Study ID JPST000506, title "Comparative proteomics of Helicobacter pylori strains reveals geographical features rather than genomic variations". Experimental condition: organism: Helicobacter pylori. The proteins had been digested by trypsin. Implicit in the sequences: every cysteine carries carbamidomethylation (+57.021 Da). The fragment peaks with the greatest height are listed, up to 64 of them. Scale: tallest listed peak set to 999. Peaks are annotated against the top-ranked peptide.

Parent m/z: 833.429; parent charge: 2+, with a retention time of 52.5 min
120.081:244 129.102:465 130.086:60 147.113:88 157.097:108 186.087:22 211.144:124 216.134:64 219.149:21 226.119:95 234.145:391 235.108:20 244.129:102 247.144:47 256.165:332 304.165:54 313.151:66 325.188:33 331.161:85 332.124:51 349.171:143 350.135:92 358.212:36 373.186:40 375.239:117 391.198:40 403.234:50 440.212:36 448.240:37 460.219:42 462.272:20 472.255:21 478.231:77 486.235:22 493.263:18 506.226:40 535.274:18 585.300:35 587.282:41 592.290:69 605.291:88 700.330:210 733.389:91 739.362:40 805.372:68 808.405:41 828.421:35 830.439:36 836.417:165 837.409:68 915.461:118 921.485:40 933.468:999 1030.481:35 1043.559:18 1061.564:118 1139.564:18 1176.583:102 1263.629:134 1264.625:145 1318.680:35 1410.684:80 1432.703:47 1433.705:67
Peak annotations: y(1) +K = 147.113, y(2) +S = 234.145, y(3) +D = 349.171, y(4) +V = 448.240, y(5) +S = 535.274, y(6) +G = 592.290, y(7) +F = 739.362, y(8) +P = 836.417, y(9) +P = 933.468, y(10) +K = 1061.564, y(11) +D = 1176.583, y(12) +S = 1263.629, y(13) +F = 1410.684, b(2) +VG = 157.097, b(3) +V = 256.165, b(4) +F = 403.234, b(6) +SD = 605.291, b(7) +K = 733.389, b(8) +P = 830.439, b(14) = 1432.703, y(1)-NH3 = 130.086, y(2)-H2O = 216.134, y(3)-H2O = 331.161, y(9)-H2O = 915.461, y(10)-H2O = 1043.559, b(5)-H2O = 472.255, b(6)-H2O = 587.282, a(2) = 129.102, a(4) = 375.239, int. VF-CO = 219.149, int. FS = 235.108, int. DK = 244.129, int. VF = 247.144, int. GVF = 304.165, int. FSD-H2O = 332.124, int. FSD = 350.135, int. GVFS = 391.198, int. FSDK = 478.231, int. PPFGS = 486.235, int. PPFGSV = 585.300, imm. F = 120.081, y(12) 13C = 1264.625, b(14) 13C = 1433.705
Leading candidate: VGVFSDKPPFGSVDSK (99%)
PTMs: none | Elemental formula: C76H116N18O24 | Explained intensity: 82% | Bond coverage: 14 of 15 | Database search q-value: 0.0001 | Neutral mass: 1664.843 Da | Residues the ladder does not order: V1-G2